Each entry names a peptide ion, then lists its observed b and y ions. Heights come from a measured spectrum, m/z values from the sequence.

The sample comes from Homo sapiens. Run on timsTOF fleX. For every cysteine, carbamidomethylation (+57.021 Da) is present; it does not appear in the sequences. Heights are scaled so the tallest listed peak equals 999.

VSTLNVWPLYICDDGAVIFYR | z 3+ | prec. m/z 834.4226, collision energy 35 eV
243.129/631 "y3++"
338.182/447 "y2"
485.251/570 "y3"
515.282/543 "b5"
598.335/999 "y4"
614.351/579 "b6"
664.819/386 "y11++"
697.403/683 "y5"
746.350/719 "y12++"
768.440/114 "y6"
800.430/386 "b7"
825.462/631 "y7"
851.419/771 "y14++"
897.483/377 "b8"
940.489/780 "y8"
944.459/412 "y15++"
1010.567/96 "b9"
1055.516/237 "y9"
1215.546/403 "y10"
1286.714/88 "b11"

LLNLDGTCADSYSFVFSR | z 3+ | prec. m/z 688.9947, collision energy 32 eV
262.151/296 "y2"
341.218/172 "b3"
409.219/448 "y3"
454.302/186 "b4"
496.745/172 "y8++"
508.288/548 "y4"
569.329/344 "b5"
626.351/286 "b6"
655.356/227 "y5"
720.317/220 "y12++"
727.398/114 "b7"
742.388/999 "y6"
748.827/313 "y13++"
806.341/303 "y14++"
862.883/234 "y15++"
887.429/179 "b8"
905.452/462 "y7"
919.904/227 "y16++"
992.484/210 "y8"
1073.493/141 "b10"
1107.510/41 "y9"
1160.525/90 "b11"
1178.548/500 "y10"
1338.578/200 "y11"
1439.626/90 "y12"

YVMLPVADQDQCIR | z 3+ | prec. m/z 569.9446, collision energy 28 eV
263.139/487 "b2"
288.203/468 "y2"
394.180/999 "b3"
410.193/450 "y6++"
448.234/450 "y3"
467.706/400 "y7++"
503.225/325 "y8++"
507.264/556 "b4"
576.292/269 "y4"
601.285/493 "y10++"
604.316/599 "b5"
657.827/787 "y11++"
691.319/487 "y5"
703.385/331 "b6"
723.347/718 "y12++"
774.422/456 "b7"
819.378/487 "y6"
889.449/137 "b8"
934.405/175 "y7"
1005.442/343 "y8"
1132.534/275 "b10"
1201.563/543 "y10"
1314.647/262 "y11"

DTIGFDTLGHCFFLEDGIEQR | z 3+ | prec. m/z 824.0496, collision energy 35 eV
330.166/540 "b3"
387.187/88 "b4"
432.220/302 "y3"
534.256/484 "b5"
602.326/258 "y5"
682.801/371 "b12++"
717.353/496 "y6"
775.856/679 "y12++"
804.367/396 "y13++"
846.395/716 "y7"
860.909/402 "y14++"
877.398/502 "b15++"
959.479/427 "y8"
968.947/741 "y16++"
1042.481/635 "y17++"
1057.495/999 "b10"
1070.991/540 "y18++"
1127.533/591 "y19++"

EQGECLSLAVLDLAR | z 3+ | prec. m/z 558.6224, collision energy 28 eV
246.156/283 "y2"
359.240/269 "y3"
444.173/150 "b4"
474.267/999 "y4"
587.351/853 "y5"
604.203/329 "b5"
686.420/716 "y6"
717.287/297 "b6"
757.457/566 "y7"
804.319/383 "b7"
870.541/356 "y8"
917.403/260 "b8"
957.573/410 "y9"
988.440/119 "b9"
1087.509/105 "b10"

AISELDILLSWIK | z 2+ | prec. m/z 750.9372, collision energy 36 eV
401.203/687 "b4"
446.276/999 "y3"
514.287/583 "b5"
533.308/647 "y4"
629.314/543 "b6"
646.392/464 "y5"
742.398/591 "b7"
759.476/304 "y6"
855.482/456 "b8"
872.560/368 "y7"
968.566/216 "b9"
987.587/503 "y8"
1100.671/512 "y9"
1229.714/256 "y10"
1316.746/360 "y11"

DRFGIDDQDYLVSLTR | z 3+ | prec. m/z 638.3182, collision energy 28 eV
276.167/705 "y2"
476.283/472 "y4"
575.351/999 "y5"
613.260/488 "b10++"
669.802/589 "b11++"
688.435/627 "y6"
704.336/186 "b6"
819.363/418 "b7"
966.525/410 "y8"
1062.449/488 "b9"
1225.512/519 "b10"

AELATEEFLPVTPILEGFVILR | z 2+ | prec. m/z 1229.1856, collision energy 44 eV
288.203/102 "y2"
314.171/190 "b3"
401.287/281 "y3"
486.256/205 "b5"
500.355/178 "y4"
615.298/421 "b6"
647.424/53 "y5"
704.445/165 "y6"
744.341/184 "b7"
833.488/152 "y7"
891.409/229 "b8"
946.572/112 "y8"
1004.494/999 "b9"
1101.546/140 "b10"
1156.709/161 "y10"
1200.615/110 "b11"
1257.757/188 "y11"
1301.662/218 "b12"
1356.825/91 "y12"
1453.878/413 "y13"
1566.962/23 "y14"

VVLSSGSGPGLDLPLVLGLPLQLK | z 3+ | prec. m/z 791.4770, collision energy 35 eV
312.228/262 "b3"
399.260/310 "b4"
501.340/177 "y4"
543.314/214 "b6"
595.897/195 "y11++"
598.392/199 "y5"
630.346/464 "b7"
687.367/365 "b8"
711.476/232 "y6"
768.498/999 "y7"
841.441/361 "b10"
872.043/262 "y17++"
881.582/236 "y8"
954.525/221 "b11"
980.650/37 "y9"
987.585/232 "y20++"
1031.101/236 "y21++"
1069.552/324 "b12"
1087.643/277 "y22++"
1093.734/358 "y10"
1182.636/450 "b13"
1190.787/155 "y11"
1392.773/236 "b15"

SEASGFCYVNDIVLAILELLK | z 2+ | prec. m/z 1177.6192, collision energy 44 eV
373.281/999 "y3"
502.324/545 "y4"
579.241/114 "b6"
615.408/715 "y5"
728.492/624 "y6"
739.272/522 "b7"
799.529/670 "y7"
902.335/465 "b8"
1001.403/545 "b9"
1011.681/511 "y9"
1115.446/114 "b10"
1124.765/420 "y10"
1239.792/352 "y11"
1353.835/681 "y12"
1615.967/352 "y14"

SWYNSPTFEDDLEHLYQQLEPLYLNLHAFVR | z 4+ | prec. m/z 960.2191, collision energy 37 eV
274.119/553 "b2"
551.225/531 "b4"
566.817/659 "y9++"
629.352/999 "y5"
638.257/609 "b5"
921.007/71 "y15++"
969.563/446 "y8"
1063.461/326 "b17++"

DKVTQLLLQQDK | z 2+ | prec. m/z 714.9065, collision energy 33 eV
343.198/119 "b3"
444.245/272 "b4"
518.257/551 "y4"
572.304/545 "b5"
631.341/329 "y5"
685.388/676 "b6"
744.425/57 "y6"
798.472/318 "b7"
857.509/999 "y7"
911.556/511 "b8"
1086.615/471 "y9"
1282.700/233 "b11"